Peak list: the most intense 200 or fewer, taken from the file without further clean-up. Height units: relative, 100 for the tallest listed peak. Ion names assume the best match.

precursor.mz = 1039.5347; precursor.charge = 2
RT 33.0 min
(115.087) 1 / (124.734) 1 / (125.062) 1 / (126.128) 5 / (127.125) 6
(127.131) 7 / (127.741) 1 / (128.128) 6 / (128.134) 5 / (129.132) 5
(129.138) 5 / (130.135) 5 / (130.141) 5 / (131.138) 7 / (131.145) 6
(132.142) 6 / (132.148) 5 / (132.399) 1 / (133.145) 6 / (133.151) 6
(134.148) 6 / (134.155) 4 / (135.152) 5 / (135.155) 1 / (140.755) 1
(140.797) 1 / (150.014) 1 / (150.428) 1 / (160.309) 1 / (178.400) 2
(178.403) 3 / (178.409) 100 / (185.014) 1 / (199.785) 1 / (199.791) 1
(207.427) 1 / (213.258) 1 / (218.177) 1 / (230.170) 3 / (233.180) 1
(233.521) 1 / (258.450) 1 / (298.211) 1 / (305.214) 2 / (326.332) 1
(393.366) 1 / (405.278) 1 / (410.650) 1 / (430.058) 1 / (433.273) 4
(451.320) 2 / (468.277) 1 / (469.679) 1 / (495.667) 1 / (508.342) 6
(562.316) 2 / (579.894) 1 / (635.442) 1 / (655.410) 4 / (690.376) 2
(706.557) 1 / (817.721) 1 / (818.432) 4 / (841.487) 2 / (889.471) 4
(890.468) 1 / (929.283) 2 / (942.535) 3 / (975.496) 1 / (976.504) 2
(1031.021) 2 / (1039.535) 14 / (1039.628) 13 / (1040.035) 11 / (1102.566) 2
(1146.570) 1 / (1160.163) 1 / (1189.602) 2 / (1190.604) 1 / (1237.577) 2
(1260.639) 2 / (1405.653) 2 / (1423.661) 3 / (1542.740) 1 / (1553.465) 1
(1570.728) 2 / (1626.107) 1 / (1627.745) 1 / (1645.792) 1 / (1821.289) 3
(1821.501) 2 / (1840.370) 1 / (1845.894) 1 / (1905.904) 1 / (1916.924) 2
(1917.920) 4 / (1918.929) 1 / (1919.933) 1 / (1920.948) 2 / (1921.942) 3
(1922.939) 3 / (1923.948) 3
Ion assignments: y(1) +K(tmtpro) (451.320); y(2) +G (508.342); y(3) +F (655.410); y(4) +W (841.487); y(5) +T (942.535); y(6) +C(cam) (1102.566); y(7) +S (1189.602); y(8) +A (1260.639); y(11) +EQQ (1645.792); b(1) +(tmtpro)-Q (433.273); b(2) +E (562.316); b(3) +Q (690.376); b(4) +Q (818.432); b(5) +A (889.471); b(6) +S (976.504); b(8) +C(cam)T (1237.577); b(9) +W (1423.661); b(10) +F (1570.728); b(11) +G (1627.745); b(9)-H2O (1405.653); a(1) (405.278); a(10) (1542.740); parent-NH3++ (1031.021); parent++ (1039.535); tag ion (305.214); tag reporter (126.128); tag reporter (127.125); tag reporter (127.131); tag reporter (128.128); tag reporter (128.134); tag reporter (129.132); tag reporter (129.138); tag reporter (130.135); tag reporter (130.141); tag reporter (131.138); tag reporter (131.145); tag reporter (132.142); tag reporter (132.148); tag reporter (133.145); tag reporter (133.151); tag reporter (134.148); tag reporter (134.155); tag reporter (135.152); tag reporter (135.155); b(5) iso1 (890.468); parent++ iso1 (1040.035); y(7) iso1 (1190.604)
Possible sequences:
1. (tmtpro)-QEQQASC(cam)TWFGK(tmtpro) - 0.99
Molecular formula: C79[13C]14H142N20[15N]4O27S
Theoretical neutral mass: 2077.0548 Da
Precursor mass error: +0.0 ppm
Share of listed intensity explained: 50%
Protein match: Peripheral plasma membrane protein CASK (CASK, O14936)
Location: 692-703
Taxon: Homo sapiens
Neutral mass: 2077.055 Da
Stretches of unproven order: none

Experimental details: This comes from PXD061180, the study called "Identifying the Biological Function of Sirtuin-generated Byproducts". Species sampled: Homo sapiens. Sample conditions: strain: HCT116; material: cell lysate; extract: soluble fraction after 48-58 °C heat gradient; multiplexed treatments: water control, O-acetyl-ADP-ribose, ADP-ribose, nicotinamide, NAD, AMP (1 mM each). Enzyme: trypsin. Peptides were fragmented with HCD and the spectra were recorded on Orbitrap Fusion Lumos.